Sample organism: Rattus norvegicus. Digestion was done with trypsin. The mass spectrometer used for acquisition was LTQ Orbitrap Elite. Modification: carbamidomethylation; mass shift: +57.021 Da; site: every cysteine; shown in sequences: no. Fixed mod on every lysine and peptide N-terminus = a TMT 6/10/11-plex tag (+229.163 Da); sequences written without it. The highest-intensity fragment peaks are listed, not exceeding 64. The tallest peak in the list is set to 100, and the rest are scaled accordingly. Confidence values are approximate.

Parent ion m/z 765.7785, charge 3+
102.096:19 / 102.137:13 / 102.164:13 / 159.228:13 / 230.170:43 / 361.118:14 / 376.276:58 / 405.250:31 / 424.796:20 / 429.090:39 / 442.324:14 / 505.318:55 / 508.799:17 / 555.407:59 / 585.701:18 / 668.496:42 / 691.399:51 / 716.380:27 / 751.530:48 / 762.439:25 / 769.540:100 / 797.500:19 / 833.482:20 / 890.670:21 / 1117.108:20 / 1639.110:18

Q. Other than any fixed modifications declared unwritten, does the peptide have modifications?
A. None.

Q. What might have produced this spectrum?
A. VILITPPPLCEAAWEK
Reliability: 99%
Close rivals: none in contention

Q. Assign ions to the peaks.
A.
230.170 tag ion
361.118 internal CEA
376.276 y1
405.250 internal PPPL
442.324 b2
505.318 y2
555.407 b3
668.496 b4
691.399 y3
751.530 b5-H2O
762.439 y4
769.540 b5
833.482 y5

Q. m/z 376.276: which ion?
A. m/z 376.276 corresponds to y1, i.e. the last residue (K), charge 1+.